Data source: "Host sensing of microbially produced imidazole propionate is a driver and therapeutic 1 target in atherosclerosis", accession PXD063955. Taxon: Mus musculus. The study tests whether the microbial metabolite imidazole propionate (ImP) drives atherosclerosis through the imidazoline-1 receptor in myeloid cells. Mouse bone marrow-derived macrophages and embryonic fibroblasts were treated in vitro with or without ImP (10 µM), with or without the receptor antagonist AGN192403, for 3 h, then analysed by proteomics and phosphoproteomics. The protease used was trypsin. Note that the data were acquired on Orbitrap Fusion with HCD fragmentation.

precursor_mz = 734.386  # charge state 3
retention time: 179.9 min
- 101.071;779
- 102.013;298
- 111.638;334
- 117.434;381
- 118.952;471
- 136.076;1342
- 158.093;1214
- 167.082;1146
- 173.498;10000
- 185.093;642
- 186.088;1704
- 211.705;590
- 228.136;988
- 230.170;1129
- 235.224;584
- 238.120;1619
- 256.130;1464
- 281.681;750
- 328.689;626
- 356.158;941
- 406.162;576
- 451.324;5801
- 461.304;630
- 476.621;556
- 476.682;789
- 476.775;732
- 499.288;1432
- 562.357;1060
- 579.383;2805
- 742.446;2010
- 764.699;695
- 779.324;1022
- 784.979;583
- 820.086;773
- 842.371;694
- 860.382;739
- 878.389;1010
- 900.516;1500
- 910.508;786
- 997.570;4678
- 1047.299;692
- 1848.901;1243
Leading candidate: NASTFEEVVQVPSAYQK(+304.21) (confidence 99%)
Mods: a TMTpro tag on K17 | Share of listed intensity explained: 61% | Backbone bonds with an ion: 8 of 16 | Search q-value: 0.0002 | Protein's organism: Mus musculus
Peak identities: y1 at 451.324 | y2 at 579.383 | y3 at 742.446 | y5 at 900.516 | y6 at 997.570 | y6++ at 499.288 | b2 at 186.088 | b7 at 779.324 | b8 at 878.389 | y2-NH3 at 562.357 | y2-NH3++ at 281.681 | b4-H2O at 356.158 | b8-H2O at 860.382 | a2 at 158.093 | int PS-H2O at 167.082 | int PS at 185.093 | int VQ at 228.136 | int PSA-H2O at 238.120 | int PSA at 256.130 | int FEE at 406.162 | Imm-Q at 101.071 | Imm-Y at 136.076